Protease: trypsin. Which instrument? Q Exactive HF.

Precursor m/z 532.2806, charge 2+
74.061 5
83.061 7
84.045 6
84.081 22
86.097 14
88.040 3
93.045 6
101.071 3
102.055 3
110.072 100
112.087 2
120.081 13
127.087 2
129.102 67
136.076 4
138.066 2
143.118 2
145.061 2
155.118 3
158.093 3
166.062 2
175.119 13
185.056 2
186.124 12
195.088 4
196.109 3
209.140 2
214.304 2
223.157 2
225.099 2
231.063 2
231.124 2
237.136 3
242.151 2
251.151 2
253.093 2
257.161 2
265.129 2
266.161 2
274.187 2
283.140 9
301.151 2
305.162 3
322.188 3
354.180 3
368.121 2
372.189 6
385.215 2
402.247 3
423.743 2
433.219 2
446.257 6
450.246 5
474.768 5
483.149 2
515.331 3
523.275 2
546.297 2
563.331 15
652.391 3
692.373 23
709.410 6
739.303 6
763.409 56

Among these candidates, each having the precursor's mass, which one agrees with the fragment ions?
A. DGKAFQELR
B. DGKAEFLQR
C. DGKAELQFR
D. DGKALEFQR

C, DGKAELQFR.

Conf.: secure
Peak annotations:
175.119 y1
322.188 y2
450.246 y3
563.331 y4
692.373 y5
763.409 y6
446.257 y7^2+
474.768 y8^2+
301.151 b3
372.189 b4
158.093 y1-17
305.162 y2-17
433.219 y3-17
283.140 b3-18
354.180 b4-18
88.040 a1
145.061 a2
523.275 prec-18^2+
257.161 internal-GKA
84.045 E-18 immonium
84.081 K-17 immonium
86.097 L/I immonium
101.071 Q immonium
102.055 E immonium
112.087 R-17 immonium
120.081 F immonium